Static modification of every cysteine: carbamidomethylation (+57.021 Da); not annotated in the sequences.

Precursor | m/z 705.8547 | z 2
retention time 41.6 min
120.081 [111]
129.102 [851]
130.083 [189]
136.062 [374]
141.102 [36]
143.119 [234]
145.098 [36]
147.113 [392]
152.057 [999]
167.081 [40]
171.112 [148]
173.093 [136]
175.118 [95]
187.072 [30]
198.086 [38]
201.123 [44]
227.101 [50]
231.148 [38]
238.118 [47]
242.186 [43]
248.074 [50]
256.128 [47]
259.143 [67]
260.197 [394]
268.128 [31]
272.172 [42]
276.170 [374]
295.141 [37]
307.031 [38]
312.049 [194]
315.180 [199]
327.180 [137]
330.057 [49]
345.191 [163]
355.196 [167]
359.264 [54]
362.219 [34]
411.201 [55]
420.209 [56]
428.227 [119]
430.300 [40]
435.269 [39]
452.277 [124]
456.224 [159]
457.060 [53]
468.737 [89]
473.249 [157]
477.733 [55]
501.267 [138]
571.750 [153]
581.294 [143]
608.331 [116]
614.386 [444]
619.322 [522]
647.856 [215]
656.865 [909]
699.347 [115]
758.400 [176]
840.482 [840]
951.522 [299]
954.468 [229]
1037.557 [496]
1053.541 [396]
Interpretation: KFS(ph)QPEPSAVLK
Confidence: 99%
Modified residues: phosphorylation on S3
Molecular formula: C61H100N15O21P
Monoisotopic mass: 1409.6956 Da
Mass error: -0.5 ppm
Bond coverage: 7 of 11
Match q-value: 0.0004
Neutral mass: 1409.695 Da
Ions assigned: immonium F at 120.081; y1-H2O at 129.102; AV-CO internal at 143.119; y1 at 147.113; AV internal at 171.112; PE internal at 227.101; PSA-H2O internal at 238.118; y2-H2O at 242.186; PSA internal at 256.128; b2-NH3 at 259.143; y2 at 260.197; b2 at 276.170; b3-H3PO4 at 345.191; PSAV internal at 355.196; y3 at 359.264; y4 at 430.300; b4-H3PO4 at 473.249; b9-H3PO4++ at 477.733; PEPSAV internal at 581.294; y6 at 614.386; parent-H3PO4++ at 656.865; b6-H3PO4 at 699.347; y8 at 840.482; y9-NH3 at 951.522; b9-H3PO4 at 954.468; y10-H3PO4 at 1037.557; b10-H3PO4 at 1053.541

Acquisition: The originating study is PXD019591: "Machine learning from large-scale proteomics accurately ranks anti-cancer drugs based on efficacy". Sample species: Homo sapiens. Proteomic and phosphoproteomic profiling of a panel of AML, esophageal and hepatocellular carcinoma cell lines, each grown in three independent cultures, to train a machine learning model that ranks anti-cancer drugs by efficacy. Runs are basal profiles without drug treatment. The sample: material: cancer cell line. enzyme=trypsin. Mass spectrometer: Q Exactive Plus.